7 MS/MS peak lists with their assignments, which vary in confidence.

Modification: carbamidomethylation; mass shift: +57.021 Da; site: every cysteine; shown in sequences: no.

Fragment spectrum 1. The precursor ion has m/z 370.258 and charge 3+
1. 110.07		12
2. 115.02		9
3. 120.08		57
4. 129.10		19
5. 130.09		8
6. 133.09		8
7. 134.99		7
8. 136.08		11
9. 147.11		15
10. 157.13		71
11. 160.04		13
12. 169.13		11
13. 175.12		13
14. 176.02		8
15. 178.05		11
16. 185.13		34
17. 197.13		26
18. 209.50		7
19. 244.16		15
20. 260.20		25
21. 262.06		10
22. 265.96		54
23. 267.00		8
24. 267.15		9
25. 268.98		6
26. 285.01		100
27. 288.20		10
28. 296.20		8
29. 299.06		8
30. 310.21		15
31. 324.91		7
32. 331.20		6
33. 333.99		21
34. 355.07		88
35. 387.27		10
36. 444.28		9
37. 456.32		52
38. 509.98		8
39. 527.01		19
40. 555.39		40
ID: unknown

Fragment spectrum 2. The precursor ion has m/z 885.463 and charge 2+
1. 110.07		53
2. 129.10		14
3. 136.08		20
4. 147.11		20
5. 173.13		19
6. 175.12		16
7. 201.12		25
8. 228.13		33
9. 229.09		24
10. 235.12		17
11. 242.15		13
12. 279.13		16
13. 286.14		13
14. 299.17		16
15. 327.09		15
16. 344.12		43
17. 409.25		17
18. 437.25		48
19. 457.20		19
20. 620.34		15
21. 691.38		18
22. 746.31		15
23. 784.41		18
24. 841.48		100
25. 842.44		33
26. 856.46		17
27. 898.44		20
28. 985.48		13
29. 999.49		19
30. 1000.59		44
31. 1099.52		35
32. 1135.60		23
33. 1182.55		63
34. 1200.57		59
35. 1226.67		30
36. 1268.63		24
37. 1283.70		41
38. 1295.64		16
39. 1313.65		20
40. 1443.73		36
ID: GGLVCGPEPLVAGSTLSR [probable]
Intensity explained: 21% | Order taken from the database: G1-L3, P7-E8, P9-V11, G13-S17
Ion assignments: 175.12 (y1), 620.34 (y6), 691.38 (y7), 1000.59 (y10), 1226.67 (y12), 1283.70 (y13), 1443.73 (y14), 228.13 (b3)

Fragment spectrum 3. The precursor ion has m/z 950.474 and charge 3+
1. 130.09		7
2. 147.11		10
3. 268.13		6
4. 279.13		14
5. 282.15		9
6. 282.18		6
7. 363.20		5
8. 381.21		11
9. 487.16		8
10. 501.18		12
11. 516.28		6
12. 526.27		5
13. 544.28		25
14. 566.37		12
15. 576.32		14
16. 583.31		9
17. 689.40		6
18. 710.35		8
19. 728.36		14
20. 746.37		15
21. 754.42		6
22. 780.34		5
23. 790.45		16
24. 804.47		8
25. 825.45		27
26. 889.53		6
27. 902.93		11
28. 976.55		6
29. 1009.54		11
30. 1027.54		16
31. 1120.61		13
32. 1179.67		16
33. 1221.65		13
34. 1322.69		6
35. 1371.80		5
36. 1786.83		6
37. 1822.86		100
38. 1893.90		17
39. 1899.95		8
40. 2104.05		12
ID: no peptide assigned

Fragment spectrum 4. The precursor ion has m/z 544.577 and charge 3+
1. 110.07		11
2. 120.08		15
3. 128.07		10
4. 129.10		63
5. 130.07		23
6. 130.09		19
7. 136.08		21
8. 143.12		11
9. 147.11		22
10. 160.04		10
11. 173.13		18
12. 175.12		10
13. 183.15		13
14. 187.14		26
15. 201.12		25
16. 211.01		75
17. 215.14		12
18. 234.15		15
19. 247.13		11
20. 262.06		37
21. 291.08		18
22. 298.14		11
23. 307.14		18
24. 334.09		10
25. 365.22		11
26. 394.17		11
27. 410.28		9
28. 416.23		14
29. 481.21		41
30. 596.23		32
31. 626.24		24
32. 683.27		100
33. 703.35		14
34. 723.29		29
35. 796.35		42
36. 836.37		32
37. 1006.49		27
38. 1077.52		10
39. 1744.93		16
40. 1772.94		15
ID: none found

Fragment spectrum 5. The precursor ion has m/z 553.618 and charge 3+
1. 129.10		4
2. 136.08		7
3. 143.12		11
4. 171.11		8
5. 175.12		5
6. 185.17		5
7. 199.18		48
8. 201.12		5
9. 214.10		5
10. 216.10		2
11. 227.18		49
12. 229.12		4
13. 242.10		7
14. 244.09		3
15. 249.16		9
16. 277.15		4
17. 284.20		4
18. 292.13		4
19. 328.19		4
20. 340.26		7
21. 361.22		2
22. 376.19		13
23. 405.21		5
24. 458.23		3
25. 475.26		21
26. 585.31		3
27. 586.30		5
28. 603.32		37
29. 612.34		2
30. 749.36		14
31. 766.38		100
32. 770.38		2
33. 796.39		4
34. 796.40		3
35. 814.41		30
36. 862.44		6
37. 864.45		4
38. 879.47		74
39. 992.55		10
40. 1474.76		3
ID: not identified

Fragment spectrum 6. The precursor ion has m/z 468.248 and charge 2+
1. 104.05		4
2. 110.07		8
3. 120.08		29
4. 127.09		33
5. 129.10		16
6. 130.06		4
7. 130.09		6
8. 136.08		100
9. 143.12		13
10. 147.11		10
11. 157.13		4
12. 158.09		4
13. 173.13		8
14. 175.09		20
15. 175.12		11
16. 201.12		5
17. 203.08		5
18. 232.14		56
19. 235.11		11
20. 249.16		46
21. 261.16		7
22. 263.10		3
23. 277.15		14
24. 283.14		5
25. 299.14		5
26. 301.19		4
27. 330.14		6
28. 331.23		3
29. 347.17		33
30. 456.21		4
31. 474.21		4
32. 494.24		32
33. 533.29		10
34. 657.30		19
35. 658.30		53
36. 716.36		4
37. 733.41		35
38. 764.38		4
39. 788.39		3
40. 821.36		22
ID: AMSLSDALK [favoured]
Ion assignments: 147.11 (y1), 331.23 (y3), 533.29 (y5), 733.41 (y7), 203.08 (b2), 129.10 (y1-H2O), 130.09 (y1-NH3), 175.09 (a2), 104.05 (imm(M))

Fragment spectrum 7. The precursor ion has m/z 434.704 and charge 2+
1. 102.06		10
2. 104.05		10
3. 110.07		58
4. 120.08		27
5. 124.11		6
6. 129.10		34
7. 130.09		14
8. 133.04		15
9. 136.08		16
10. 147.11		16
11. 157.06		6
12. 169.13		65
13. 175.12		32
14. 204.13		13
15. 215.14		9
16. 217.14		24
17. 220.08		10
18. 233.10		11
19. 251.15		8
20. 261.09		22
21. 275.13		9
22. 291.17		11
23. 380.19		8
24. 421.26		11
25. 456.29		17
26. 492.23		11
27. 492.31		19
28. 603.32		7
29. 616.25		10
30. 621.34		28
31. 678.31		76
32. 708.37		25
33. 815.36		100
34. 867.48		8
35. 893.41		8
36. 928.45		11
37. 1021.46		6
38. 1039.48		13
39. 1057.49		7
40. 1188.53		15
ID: CSEAFVR [favoured]
Ion assignments: 175.12 (y1), 421.26 (y3), 621.34 (y5), 708.37 (y6), 603.32 (y5-H2O), 133.04 (a1), 220.08 (a2), 102.06 (imm(E)), 120.08 (imm(F))

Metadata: Derived from Mus musculus. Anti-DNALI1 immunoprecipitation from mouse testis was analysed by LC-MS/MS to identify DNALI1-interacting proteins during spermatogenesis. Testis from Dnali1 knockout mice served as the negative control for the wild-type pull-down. Proteolytic enzyme: trypsin. Charge deconvolution was applied to those fragments whose charge was readable.